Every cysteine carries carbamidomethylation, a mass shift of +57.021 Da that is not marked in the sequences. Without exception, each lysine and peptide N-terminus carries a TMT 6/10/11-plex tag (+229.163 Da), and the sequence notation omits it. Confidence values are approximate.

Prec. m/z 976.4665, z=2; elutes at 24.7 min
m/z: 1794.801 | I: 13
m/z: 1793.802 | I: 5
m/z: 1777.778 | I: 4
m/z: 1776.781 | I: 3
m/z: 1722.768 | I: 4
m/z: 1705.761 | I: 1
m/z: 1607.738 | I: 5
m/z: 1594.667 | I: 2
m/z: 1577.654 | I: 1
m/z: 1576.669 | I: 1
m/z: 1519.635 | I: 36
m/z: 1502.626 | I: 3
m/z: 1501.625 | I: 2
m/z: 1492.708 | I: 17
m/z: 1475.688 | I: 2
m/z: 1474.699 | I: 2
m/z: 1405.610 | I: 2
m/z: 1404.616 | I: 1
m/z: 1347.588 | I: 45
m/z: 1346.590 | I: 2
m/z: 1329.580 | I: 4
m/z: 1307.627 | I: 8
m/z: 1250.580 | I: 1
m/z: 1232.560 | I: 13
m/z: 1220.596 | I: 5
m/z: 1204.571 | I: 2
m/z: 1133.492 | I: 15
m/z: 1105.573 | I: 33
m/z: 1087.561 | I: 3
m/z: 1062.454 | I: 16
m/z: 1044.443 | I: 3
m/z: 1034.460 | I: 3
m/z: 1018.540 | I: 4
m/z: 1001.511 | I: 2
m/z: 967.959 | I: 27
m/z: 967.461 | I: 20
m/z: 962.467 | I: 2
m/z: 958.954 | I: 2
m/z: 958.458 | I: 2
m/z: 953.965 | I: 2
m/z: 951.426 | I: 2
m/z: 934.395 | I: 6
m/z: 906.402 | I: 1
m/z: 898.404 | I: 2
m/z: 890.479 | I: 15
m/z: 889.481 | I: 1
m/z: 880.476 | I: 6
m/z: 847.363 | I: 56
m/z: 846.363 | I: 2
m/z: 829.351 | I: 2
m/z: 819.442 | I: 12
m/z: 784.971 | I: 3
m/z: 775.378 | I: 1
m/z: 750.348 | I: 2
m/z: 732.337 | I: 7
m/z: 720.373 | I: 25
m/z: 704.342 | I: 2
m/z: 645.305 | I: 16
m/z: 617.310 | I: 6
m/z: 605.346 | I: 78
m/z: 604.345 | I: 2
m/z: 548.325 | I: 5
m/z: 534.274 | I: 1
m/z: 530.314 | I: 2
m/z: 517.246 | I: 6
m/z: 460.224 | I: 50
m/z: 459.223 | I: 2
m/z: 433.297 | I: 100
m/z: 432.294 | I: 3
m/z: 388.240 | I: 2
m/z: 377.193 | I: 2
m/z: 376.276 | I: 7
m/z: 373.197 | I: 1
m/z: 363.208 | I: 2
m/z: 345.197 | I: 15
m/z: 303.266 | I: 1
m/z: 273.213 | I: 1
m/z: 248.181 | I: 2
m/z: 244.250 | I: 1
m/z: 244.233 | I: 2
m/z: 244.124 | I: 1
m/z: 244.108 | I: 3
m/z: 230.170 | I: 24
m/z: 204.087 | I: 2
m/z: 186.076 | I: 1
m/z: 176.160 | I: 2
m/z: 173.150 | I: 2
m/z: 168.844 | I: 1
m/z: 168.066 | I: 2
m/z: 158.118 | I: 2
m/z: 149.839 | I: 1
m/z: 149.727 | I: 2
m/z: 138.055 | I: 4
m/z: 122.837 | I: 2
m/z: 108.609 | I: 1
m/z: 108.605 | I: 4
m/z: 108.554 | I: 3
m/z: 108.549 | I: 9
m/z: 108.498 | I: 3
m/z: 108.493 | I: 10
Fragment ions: {"cleaved tag": 230.170, "b1": 345.197, "y1": 376.276, "y2": 433.297, "b2": 460.224, "b3": 517.246, "y3-H2O": 530.314, "y3": 548.325, "y4": 605.346, "a4": 617.310, "b4": 645.305, "a5": 704.342, "y5": 720.373, "b5": 732.337, "y6": 819.442, "b6-H2O": 829.351, "b6": 847.363, "y7": 890.479, "a7": 906.402, "b7": 934.395, "prec-H2O++": 967.461, "prec-NH3++": 967.959, "y8-NH3": 1001.511, "y8": 1018.540, "a8": 1034.460, "b8-H2O": 1044.443, "b8": 1062.454, "y9-H2O": 1087.561, "y9": 1105.573, "b9": 1133.492, "a10": 1204.571, "y10": 1220.596, "b10": 1232.560, "y11": 1307.627, "b11-H2O": 1329.580, "b11": 1347.588, "b12": 1404.616, "b12 M+1": 1405.610, "y13-H2O": 1474.699, "y13-NH3": 1475.688, "y13": 1492.708, "b13-H2O": 1501.625, "b13-H2O M+1": 1502.626, "b13": 1519.635, "b14": 1576.669, "y14": 1607.738}
Best match: DDGQSDSQAVDGDGK
Chance of being right: 0.99
Mods: only the fixed ones; Theoretical neutral mass: 1950.9172 Da; Mass error: +0.6 ppm; Share of listed intensity explained: 83%; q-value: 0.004; Protein match: Chromogranin-A (Chga, P26339); Precursor neutral mass: 1950.918 Da; Order not fixed by the main ion series: none

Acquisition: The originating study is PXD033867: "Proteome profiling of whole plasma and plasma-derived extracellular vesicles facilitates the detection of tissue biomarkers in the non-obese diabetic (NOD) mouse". Sample species: Mus musculus. Plasma depleted of albumin, transferrin and IgG, TMT 10-plex labelled, peptides fractionated by HiRIEF (IPG 3-10), then LC-MS/MS on Q Exactive HF. Sample conditions: strain: NOD; fraction: HiRIEF fraction 01. Digestion protease: trypsin. The instrument in this experiment was Q Exactive HF; ions were fragmented by HCD.